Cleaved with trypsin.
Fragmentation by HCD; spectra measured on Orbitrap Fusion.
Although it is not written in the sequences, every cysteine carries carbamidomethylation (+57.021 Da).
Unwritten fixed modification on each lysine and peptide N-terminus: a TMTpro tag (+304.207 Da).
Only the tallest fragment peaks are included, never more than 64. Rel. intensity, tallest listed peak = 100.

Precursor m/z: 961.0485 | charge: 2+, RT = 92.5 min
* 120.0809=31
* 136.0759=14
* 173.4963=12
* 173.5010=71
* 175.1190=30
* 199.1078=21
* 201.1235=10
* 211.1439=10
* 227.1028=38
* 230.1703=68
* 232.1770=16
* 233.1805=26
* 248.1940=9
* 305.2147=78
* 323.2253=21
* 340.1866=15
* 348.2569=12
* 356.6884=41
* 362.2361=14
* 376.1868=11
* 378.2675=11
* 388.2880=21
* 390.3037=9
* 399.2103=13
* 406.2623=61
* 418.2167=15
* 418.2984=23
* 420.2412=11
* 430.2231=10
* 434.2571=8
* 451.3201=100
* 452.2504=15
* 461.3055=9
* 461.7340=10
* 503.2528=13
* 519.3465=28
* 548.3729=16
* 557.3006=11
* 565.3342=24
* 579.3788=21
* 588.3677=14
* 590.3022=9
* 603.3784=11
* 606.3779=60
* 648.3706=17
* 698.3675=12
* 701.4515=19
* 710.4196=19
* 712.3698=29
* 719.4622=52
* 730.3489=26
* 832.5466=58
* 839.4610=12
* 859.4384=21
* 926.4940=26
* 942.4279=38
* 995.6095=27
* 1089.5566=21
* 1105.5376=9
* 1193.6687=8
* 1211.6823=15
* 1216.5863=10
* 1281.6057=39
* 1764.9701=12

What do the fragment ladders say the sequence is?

From precursor m/z 961.0485 and charge 2+, the neutral mass comes to 1920.082 Da.

y ions, from the C-terminus, starting at water plus a proton (19.018):
y1 451.3201: +432.3023 = K(+304.21)
y2 579.3788: +128.0587 = Q
y3 710.4196: +131.0408 = M
y4 839.4610: +129.0414 = E
y5 926.4940: +87.0330 = S
y6 1089.5566: +163.0626 = Y
Between the last y ion and the whole peptide (MH+): 831.53 = residues not identified by this step

b ladder, read from the N-terminal end, beginning with a proton (1.007):
b1 406.2623: +405.2550 = T with the terminal +304.21
b2 519.3465: +113.0842 = L/I
b3 606.3779: +87.0314 = S
b4 719.4622: +113.0843 = L/I
b5 832.5466: +113.0844 = L/I
b6 995.6095: +163.0629 = Y
b8 1211.6823: +216.0728 = a gap (could be D + T, or E + S, in either order)
From the final b ion to the full peptide (MH+, water subtracted): 691.40 = residues not identified by this step

Peptide: TLSLLYSEMQK | calculated mass: 1920.089 Da. The steps do not tell L from I, so the letters chosen there are not shown by the ladders.

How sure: very strong
Fragment annotation: 451.32 y1, 305.21 tag ion, 406.26 b1, 606.38 b3, 832.55 b5, 719.46 b4, 519.35 b2, 995.61 b6, 926.49 y5, 579.38 y2, 1089.56 y6, 701.45 b4-H2O, 710.42 y3, 1211.68 b8, 588.37 b3-H2O, 136.08 Imm-Y, 839.46 y4, 378.27 a1, 1193.67 b8-H2O